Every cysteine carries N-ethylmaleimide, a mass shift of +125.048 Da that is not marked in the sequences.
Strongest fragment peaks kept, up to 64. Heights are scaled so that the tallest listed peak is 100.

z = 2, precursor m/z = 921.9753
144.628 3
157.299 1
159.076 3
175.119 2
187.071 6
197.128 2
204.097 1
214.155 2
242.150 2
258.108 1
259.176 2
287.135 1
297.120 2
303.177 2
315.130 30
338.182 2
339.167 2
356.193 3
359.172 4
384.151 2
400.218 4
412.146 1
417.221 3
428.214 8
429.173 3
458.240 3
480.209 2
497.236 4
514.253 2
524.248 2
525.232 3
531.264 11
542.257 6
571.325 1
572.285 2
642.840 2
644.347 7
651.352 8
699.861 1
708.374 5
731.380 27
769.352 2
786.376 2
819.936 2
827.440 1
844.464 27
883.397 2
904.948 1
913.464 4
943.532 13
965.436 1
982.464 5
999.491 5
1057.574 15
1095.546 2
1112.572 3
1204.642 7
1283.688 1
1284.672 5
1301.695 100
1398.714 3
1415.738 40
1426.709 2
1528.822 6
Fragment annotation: y1 +R 175.12, y2 +Q 303.18, y3 +N 417.22, y4 +N 531.26, y5 +L 644.35, y6 +S 731.38, y7 +L 844.46, y8 +V 943.53, y9 +N 1057.57, y10 +F 1204.64, y11 +P 1301.70, y11^2+ 651.35, y12 +N 1415.74, y12^2+ 708.37, y13 +I 1528.82, b2 +GE 187.07, b3 +Q 315.13, b4 +I 428.21, b5 +N 542.26, b7 +PF 786.38, b9 +NV 999.49, b10 +L 1112.57, y7-NH3 827.44, y11-H2O 1283.69, y11-NH3 1284.67, y11-NH3^2+ 642.84, y12-NH3 1398.71, y12-NH3^2+ 699.86, y14-H2O^2+ 819.94, b3-H2O 297.12, b5-H2O 524.25, b5-NH3 525.23, b7-NH3 769.35, b8-NH3 883.40, b9-NH3 982.46, b10-NH3 1095.55, a2 159.08, a3 287.14, a4 400.22, precursor-NH3^2+ 913.46, internal-QI-CO 214.16, internal-QI 242.15, internal-EQ 258.11, internal-QIN 356.19, internal-NPF 359.17, internal-PFNV 458.24, internal-PFNVL 571.33
Sequence: GEQINPFNVLSLNNQR (99%)
Modified residues: none
Residues whose order the peaks leave open: G1-E2

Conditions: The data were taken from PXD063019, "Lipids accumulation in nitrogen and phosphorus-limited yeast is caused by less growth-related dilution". Organisms in this study: Yarrowia lipolytica and Rhodotorula toruloides. Conditions of this sample: strain: IFO0880; material: cells; method: label-free data-dependent acquisition, Orbitrap Fusion Lumos. Protein digestion was performed with trypsin. The fragments were produced by HCD.